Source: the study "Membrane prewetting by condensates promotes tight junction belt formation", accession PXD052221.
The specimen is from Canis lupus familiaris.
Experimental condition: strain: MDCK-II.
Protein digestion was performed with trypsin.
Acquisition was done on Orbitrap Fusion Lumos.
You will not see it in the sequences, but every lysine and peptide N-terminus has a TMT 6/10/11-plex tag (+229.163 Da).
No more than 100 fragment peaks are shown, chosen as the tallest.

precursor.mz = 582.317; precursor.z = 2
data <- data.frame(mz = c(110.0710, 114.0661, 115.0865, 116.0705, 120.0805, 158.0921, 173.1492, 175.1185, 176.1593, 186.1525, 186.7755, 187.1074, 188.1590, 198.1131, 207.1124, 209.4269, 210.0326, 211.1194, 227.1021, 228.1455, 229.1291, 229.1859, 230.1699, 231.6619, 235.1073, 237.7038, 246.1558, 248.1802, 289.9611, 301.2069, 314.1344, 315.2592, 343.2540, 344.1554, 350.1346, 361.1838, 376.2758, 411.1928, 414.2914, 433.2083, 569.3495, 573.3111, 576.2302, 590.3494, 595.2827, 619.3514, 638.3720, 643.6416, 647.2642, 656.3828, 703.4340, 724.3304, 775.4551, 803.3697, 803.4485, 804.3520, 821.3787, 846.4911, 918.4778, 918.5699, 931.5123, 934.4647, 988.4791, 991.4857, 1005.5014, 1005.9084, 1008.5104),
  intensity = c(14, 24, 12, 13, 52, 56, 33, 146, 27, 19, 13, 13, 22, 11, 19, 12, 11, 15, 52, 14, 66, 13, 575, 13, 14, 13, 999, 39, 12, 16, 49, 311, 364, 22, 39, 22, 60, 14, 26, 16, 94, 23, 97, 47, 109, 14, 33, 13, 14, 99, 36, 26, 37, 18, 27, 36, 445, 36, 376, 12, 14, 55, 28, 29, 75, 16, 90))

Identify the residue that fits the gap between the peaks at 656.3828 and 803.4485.
The spacing of 147.0657 matches phenylalanine (F), whose residue mass is 147.0684.

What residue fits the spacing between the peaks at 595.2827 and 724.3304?
A gap of 129.0477 fits glutamate (E), residue mass 129.0426.

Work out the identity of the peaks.
175.12 (y1) | 246.16 (y2) | 361.18 (y3) | 595.28 (y5) | 724.33 (y6) | 821.38 (y7) | 411.19 (y7^2) | 343.25 (b1) | 569.35 (b3) | 656.38 (b4) | 803.45 (b5) | 918.48 (b6) | 158.09 (y1-NH3) | 228.15 (y2-H2O) | 229.13 (y2-NH3) | 344.16 (y3-NH3) | 803.37 (y7-H2O) | 804.35 (y7-NH3) | 638.37 (b4-H2O) | 315.26 (a1) | 775.46 (a5) | 573.31 (prec-H2O^2) | 207.11 (SF-CO internal) | 227.10 (PE internal) | 235.11 (SF internal) | 314.13 (PES internal) | 350.13 (SFD internal) | 576.23 (PESFD internal) | 647.26 (PESFDA internal) | 120.08 (immonium F) | 230.17 (whole tag)

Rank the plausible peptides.
  LPESFDAR: 0.99

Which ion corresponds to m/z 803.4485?
The ion b5 gives the peak at m/z 803.4485; it corresponds to the first 5 residues (LPESF), charge 1+.

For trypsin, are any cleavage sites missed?
Zero.

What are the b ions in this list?
b1, b3, b4, b5 and b6.

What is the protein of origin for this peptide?
Cathepsin B (A0A8C0TG06), residues 80 to 87; it is shared, with other genes numbering 4.